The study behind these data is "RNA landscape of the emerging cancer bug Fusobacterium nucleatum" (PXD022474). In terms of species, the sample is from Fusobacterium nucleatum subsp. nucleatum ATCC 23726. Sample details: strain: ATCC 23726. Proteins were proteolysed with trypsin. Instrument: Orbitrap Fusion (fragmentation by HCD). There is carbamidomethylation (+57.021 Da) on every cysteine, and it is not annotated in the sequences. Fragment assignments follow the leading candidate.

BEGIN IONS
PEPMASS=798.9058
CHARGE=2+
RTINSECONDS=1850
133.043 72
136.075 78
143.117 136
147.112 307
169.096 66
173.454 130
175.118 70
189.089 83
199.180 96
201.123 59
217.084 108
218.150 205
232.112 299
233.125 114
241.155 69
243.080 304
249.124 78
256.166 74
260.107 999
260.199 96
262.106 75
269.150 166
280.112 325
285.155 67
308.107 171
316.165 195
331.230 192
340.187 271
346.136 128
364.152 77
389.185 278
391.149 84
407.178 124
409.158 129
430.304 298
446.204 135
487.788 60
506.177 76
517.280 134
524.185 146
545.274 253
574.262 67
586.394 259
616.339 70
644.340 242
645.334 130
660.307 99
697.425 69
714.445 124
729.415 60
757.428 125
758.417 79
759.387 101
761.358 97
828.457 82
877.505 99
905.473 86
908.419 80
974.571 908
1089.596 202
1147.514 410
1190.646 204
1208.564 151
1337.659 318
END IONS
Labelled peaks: 133.043 imm C(cam); 136.075 imm Y; 147.112 y1; 189.089 int(TD-CO); 201.123 y2-NH3; 217.084 int(TD); 218.150 y2; 232.112 a2; 249.124 int(FT); 256.166 int(GVV); 260.107 b2; 280.112 int(CF-CO); 285.155 int(QGV); 308.107 int(CF); 331.230 y3; 364.152 int(FTD); 389.185 int(PYQ); 407.178 b3; 409.158 int(CFT); 430.304 y4; 446.204 int(PYQG); 487.788 y9 2+; 524.185 int(CFTD); 545.274 int(PYQGV); 586.394 y6; 644.340 int(PYQGVV); 697.425 y7-NH3; 714.445 y7; 974.571 y9; 1089.596 y10; 1190.646 y11
Shortlist:
1) VCFTDPYQGVVLAK	0.99
Modified residues: only the fixed ones; Formula: C73H113N17O21S; Precursor mass error: -3.0 ppm; Intensity explained: 61%; Backbone bonds with an ion: 10 of 13; From protein: Receptor family ligand-binding protein (HMPREF0397_0475, D5RB90); Residues: 148-161